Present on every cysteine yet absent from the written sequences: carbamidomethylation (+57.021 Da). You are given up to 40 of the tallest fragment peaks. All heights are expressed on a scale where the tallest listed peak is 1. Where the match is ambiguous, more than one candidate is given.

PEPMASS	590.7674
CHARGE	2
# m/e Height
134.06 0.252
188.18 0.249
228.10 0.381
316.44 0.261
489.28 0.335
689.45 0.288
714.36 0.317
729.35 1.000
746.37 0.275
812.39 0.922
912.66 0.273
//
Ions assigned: none made
Rank 1: no confident match
Measured neutral mass: 1179.520 Da

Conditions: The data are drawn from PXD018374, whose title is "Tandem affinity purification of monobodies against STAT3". Derived from Homo sapiens. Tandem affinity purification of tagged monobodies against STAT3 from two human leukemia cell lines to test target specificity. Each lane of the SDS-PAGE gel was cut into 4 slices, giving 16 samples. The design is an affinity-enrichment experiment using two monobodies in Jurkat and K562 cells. Tandem mass spectra were obtained on Q Exactive.